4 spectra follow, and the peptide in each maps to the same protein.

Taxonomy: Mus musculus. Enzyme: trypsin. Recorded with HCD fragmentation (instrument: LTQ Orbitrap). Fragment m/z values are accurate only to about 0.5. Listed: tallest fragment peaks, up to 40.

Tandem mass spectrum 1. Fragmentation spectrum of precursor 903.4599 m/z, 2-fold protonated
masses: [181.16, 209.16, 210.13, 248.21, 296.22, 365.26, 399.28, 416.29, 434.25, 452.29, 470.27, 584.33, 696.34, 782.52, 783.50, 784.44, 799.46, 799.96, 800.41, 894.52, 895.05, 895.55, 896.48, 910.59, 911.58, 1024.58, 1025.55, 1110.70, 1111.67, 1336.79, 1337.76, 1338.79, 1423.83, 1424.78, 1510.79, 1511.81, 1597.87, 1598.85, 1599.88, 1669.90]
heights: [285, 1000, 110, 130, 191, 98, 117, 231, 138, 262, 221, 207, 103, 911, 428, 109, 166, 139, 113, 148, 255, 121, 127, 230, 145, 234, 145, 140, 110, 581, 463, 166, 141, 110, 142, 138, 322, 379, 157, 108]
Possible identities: {"HASSSPESLKPTPAPGSR": "99%"}
Annotated peaks: y4 at 416.29; y6 at 584.33; y8 at 782.52; y9 at 910.59; y11 at 1110.70; y13 at 1336.79; y14 at 1423.83; y15 at 1510.79; y16 at 1597.87; y16++ at 799.46; b2 at 209.16; b3 at 296.22; b5 at 470.27; b7 at 696.34; b9 at 896.48; b10 at 1024.58; y4-NH3 at 399.28; b4-H2O at 365.26; b5-H2O at 452.29; a2 at 181.16; parent-H2O++ at 894.52; y8 isotope at 783.50; y9 isotope at 911.58; b10 isotope at 1025.55; y11 isotope at 1111.67; y13 isotope at 1337.76; y14 isotope at 1424.78; y15 isotope at 1511.81; y16 isotope at 1598.85

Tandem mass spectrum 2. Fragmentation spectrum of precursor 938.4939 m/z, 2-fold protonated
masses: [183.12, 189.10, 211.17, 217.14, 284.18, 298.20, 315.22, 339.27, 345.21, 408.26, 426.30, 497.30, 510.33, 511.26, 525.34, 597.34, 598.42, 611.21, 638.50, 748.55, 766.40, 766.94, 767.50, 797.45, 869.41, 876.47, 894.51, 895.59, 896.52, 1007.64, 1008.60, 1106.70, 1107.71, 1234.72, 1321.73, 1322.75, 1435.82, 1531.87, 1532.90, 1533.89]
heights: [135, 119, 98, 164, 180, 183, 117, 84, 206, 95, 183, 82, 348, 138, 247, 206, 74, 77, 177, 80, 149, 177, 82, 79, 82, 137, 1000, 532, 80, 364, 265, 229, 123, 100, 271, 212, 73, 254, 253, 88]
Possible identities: {"SEQPLSQVLPSLSPEHK": "99%"}
Annotated peaks: y2 at 284.18; y4 at 510.33; y5 at 597.34; y7 at 797.45; y8 at 894.51; y9 at 1007.64; y10 at 1106.70; y11 at 1234.72; y12 at 1321.73; y14 at 1531.87; y14++ at 766.40; b2 at 217.14; b3 at 345.21; b8 at 869.41; y8-H2O at 876.47; a2 at 189.10; a14 at 1435.82; y4 isotope at 511.26; y5 isotope at 598.42; y8 isotope at 895.59; y9 isotope at 1008.60; y10 isotope at 1107.71; y12 isotope at 1322.75; y14 isotope at 1532.90

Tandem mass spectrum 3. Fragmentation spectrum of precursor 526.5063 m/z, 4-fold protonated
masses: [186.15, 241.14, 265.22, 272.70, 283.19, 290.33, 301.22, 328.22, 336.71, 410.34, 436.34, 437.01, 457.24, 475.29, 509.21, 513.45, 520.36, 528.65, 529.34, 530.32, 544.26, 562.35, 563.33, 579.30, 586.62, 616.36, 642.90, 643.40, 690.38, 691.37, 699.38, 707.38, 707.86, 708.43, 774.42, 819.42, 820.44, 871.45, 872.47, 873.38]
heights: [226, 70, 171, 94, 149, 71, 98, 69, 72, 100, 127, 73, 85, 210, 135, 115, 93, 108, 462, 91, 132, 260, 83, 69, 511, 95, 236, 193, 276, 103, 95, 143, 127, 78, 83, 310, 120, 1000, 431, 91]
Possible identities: {"SRSGSSQELDGKPSASPQER": "99%"}
Annotated peaks: y4 at 529.34; y4++ at 265.22; y5 at 616.36; y7 at 774.42; y8 at 871.45; y8++ at 436.34; y11++ at 586.62; y12++ at 642.90; y13++ at 707.38; b5 at 475.29; b6 at 562.35; b7 at 690.38; b8 at 819.42; b8++ at 410.34; b5-H2O at 457.24; b7-H2O++ at 336.71; y4 isotope at 530.32; b6 isotope at 563.33; b7 isotope at 691.37; b8 isotope at 820.44; y8 isotope at 872.47

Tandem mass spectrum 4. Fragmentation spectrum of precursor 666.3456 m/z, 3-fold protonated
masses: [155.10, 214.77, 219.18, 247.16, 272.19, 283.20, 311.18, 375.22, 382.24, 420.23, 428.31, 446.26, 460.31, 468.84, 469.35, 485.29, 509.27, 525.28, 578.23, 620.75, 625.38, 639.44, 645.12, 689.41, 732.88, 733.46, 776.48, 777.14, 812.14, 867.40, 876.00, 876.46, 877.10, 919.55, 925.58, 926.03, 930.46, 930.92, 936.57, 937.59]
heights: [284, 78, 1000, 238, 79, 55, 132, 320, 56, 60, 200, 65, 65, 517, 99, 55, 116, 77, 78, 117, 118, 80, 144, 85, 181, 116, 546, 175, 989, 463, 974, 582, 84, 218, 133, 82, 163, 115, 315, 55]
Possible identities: {"M[Oxidation]VQASSQSLLPPAQDRPR": "99%"}
Annotated peaks: y2 at 272.19; y3 at 428.31; y3++ at 214.77; y7++ at 420.23; y8 at 936.57; y8++ at 468.84; y11++ at 625.38; y12++ at 689.41; y13++ at 732.88; y14++ at 776.48; y15++ at 812.14; y16++ at 876.00; y17++ at 925.58; b2 at 247.16; b3 at 375.22; b4 at 446.26; y8-NH3 at 919.55; b9-H2O at 930.46; a2 at 219.18; y8 isotope at 937.59

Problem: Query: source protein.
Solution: Serine/arginine repetitive matrix protein 2 (Srrm2, Q8BTI8).